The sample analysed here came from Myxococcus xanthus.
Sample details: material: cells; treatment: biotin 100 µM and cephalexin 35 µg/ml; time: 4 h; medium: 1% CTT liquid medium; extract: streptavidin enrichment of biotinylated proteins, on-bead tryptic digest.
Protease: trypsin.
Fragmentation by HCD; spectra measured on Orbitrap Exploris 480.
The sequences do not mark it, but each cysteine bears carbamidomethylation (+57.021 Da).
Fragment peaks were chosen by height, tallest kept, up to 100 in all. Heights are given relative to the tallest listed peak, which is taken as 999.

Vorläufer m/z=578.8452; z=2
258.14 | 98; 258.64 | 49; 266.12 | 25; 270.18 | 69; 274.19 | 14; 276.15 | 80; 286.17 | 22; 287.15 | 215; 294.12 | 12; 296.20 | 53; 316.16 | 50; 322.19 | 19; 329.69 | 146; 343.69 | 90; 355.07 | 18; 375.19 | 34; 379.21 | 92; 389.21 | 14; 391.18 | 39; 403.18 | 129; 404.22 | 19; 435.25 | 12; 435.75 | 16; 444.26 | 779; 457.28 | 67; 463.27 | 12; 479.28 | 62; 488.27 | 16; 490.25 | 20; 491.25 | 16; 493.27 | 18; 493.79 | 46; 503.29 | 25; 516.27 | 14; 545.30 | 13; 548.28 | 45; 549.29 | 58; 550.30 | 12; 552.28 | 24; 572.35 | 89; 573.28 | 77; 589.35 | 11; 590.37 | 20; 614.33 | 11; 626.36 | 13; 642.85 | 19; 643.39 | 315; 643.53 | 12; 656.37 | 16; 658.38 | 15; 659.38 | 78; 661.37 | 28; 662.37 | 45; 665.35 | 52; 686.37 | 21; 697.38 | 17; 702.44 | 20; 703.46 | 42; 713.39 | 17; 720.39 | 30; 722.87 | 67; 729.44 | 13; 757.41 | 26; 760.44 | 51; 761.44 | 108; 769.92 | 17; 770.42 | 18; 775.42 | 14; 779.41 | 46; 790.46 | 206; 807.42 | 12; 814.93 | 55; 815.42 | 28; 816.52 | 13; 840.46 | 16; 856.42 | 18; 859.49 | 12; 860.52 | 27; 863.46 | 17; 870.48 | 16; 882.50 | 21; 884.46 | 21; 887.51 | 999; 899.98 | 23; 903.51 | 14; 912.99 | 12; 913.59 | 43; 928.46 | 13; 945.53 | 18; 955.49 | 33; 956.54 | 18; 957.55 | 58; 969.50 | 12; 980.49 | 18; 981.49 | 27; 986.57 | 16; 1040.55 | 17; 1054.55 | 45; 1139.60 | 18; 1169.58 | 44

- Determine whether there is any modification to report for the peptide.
  Modifications to report: none.

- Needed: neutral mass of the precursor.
  Taking the proton mass 1.00728 off the m/z and then multiplying by 2 gives 1155.676 Da.

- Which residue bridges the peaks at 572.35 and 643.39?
  It works out to 71.04, which fits alanine (A) (residue mass 71.04).

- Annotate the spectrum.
  274.19,y2
572.35,y5
643.39,y6
790.46,y7
887.51,y8
444.26,y8^2+
986.57,y9
493.79,y9^2+
270.18,b3
713.39,b7
770.42,b8
626.36,y6-NH3
870.48,y8-NH3
435.75,y8-NH3^2+
316.16,internal PFA
614.33,internal PFAQGL

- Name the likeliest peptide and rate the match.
  GLVPFAQGLVR, 99%
Another precursor seems to contribute: HGAHLGIALDGDADRLIVVDEK (4+), giving b3 266.12, y2 276.15, y3 391.18, b4 403.18, y4 490.25, b5 516.27, b7 686.37, b8 757.41